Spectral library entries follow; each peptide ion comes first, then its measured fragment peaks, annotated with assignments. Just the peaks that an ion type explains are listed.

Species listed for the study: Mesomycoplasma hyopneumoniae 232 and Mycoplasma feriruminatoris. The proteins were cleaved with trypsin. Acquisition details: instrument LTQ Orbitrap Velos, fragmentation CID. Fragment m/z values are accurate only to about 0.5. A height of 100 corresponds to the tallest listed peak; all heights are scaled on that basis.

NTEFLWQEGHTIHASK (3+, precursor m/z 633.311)
305.17;3[y3] 442.31;3[y4] 492.31;2[b4] 545.43;9[y10-H2O++] 647.53;34[y11++] 656.40;3[y6]
704.08;43[y12++] 777.67;100[y13++] 833.15;15[b14++ or y14-H2O++] 842.15;98[y14++] 850.53;3[y8]
Reliability: high

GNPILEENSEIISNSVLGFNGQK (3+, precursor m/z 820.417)
446.38;12[y4] 593.19;18[y5] 607.29;7[b6-NH3] 624.35;15[b6] 650.40;80[y6] 651.38;17[y6 13C]
753.54;19[b7 or y14++] 763.37;69[y7] 764.34;14[y7 13C] 790.48;16[b15-H2O++] 840.06;31[b16-H2O++] 862.58;11[y8]
905.70;31[b17++] 918.62;10[y17++] 934.14;10[b18++] 998.78;12[b19-H2O++] 1007.25;100[b19++] 1039.78;14[y19++]
1083.61;10[b10] 1084.61;7[b10 13C] 1093.43;7[b21++] 1144.77;14[y21++] 1150.63;13[y11] 1196.68;16[b11]
1309.66;8[b12] 1310.66;7[b12 13C]
Reliability: high

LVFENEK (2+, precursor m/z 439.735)
185.12;19[a2] 213.09;16[b2] 333.63;3[y5++] 390.25;1[y3] 519.20;5[y4] 666.31;100[y5]
667.32;18[y5 13C] 765.35;3[y6] 766.34;1[y6 13C]
Reliability: high